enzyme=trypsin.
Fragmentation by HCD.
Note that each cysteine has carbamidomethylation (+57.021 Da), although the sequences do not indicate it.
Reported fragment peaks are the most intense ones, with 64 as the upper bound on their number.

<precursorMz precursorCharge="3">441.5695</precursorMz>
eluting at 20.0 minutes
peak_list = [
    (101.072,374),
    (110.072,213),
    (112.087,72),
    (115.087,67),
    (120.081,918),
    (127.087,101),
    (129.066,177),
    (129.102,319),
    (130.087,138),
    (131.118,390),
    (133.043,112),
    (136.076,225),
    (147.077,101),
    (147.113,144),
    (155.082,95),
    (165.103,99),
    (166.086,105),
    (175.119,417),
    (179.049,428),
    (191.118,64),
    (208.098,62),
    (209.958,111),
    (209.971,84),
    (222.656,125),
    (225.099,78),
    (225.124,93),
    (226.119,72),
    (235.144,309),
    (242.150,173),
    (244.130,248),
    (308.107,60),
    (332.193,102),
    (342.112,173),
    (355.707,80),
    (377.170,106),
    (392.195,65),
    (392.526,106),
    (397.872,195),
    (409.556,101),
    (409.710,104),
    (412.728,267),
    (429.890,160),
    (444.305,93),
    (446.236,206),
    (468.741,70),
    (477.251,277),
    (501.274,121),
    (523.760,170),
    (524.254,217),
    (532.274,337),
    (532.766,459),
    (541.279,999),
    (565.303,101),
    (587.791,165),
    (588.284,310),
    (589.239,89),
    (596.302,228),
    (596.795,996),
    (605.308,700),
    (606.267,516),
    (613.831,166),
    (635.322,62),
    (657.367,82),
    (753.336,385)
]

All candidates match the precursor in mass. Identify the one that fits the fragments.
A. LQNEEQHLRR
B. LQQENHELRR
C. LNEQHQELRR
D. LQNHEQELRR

B, namely LQQENHELRR.

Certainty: near certain
Fragment assignments:
mz,ion
101.072,immonium Q
110.072,immonium H
112.087,immonium R-NH3
175.119,y1
222.656,y3^2+
225.124,b2-NH3
242.150,b2
355.707,y5^2+
412.728,y6^2+
444.305,y3
468.741,y7-NH3^2+
477.251,y7^2+
532.274,y8-H2O^2+
532.766,y8-NH3^2+
541.279,y8^2+
596.302,y9-H2O^2+
596.795,y9-NH3^2+
605.308,y9^2+